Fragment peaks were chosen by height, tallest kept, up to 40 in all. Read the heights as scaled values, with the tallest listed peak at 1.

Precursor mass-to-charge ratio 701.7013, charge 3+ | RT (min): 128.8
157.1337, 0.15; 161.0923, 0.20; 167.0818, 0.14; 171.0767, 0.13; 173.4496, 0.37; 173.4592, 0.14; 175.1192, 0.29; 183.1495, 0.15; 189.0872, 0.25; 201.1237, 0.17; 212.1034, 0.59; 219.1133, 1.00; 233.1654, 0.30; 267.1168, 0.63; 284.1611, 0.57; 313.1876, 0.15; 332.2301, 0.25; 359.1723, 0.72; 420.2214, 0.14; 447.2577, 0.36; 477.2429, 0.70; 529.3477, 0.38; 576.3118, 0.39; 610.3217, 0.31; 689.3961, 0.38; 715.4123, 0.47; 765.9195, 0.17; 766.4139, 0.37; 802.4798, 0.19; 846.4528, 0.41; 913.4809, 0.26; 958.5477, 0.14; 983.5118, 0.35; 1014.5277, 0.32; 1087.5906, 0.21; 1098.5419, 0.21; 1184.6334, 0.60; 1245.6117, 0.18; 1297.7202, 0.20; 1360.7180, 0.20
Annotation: 157.1337 [a2] | 313.1876 [b3] | 765.9195 [y13++] | 958.5477 [y7] | 1087.5906 [y8] | 1360.7180 [y11]
Possible peptides:
- IAQMEGLSSVEELLNRWK (0.90)
Chemical formula: C92H151N25O29S | Theoretical neutral mass: 2102.0830 Da | Precursor mass error: -0.5 ppm | Explained intensity: 8% | Organism: Fusobacterium nucleatum | Measured neutral mass: 2102.082 Da | Order not shown by the fragments: I1-Q3, M4-E5, G6-L7, S8-V10, E12-K18

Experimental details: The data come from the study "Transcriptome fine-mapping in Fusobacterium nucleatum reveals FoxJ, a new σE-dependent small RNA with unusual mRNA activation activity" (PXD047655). Source species: Fusobacterium nucleatum subsp. nucleatum ATCC 23726. Sample details: strain: ATCC 23726; material: cells; genome: NZ_CP028109.1. The digesting enzyme was trypsin. For these measurements the instrument was Orbitrap Fusion and fragmentation was done by HCD.